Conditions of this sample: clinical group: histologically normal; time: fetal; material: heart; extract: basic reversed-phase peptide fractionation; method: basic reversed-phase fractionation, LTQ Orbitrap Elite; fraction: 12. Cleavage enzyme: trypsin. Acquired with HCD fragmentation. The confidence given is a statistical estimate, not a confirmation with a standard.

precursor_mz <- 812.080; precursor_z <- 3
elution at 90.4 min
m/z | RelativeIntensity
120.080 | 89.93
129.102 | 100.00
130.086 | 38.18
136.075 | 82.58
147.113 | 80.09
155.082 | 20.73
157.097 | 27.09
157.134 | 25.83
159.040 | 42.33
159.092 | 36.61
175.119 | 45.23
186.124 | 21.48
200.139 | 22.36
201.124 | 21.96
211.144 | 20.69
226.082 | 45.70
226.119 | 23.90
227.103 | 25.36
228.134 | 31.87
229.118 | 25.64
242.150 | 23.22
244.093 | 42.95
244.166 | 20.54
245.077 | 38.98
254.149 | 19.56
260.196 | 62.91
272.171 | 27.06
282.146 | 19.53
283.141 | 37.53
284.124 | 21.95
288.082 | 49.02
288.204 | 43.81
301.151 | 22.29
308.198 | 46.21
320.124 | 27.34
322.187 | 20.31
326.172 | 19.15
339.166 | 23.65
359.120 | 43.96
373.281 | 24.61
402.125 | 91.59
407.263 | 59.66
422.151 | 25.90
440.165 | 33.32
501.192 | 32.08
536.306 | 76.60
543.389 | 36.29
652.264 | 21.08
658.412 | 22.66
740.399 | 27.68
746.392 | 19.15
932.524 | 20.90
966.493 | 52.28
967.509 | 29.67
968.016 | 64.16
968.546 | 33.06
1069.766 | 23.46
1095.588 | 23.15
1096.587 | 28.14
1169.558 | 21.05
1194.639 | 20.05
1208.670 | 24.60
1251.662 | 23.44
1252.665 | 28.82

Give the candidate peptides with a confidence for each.
[Carbamyl]-DENVPPIVEFGPEYFDGLIIK
Confidence: secure, 99%

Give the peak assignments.
147.113	y1
260.196	y2
373.281	y3
543.389	y5
658.412	y6
968.546	y8
1194.639	y10
1251.662	y11
967.509	y17^2
159.040	b1
288.082	b2
402.125	b3
501.192	b4
129.102	y1-H2O
130.086	y1-NH3
284.124	internal-GPE
308.198	internal-PPI
320.124	internal-FDG
407.263	internal-VPPI
536.306	internal-PPIVE
652.264	internal-PEYFD
120.080	imm F
136.075	imm Y
968.016	y17^2 iso1
1252.665	y11 iso1

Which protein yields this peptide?
Titin (TTN, Q8WZ42), residues 28878 to 28898.

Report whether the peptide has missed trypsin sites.
None were missed.

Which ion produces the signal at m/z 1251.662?
Ion: y11. m/z: 1251.662. Corresponds to the last 11 residues (GPEYFDGLIIK), charge 1+.

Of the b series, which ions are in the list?
b1, b2, b3 and b4.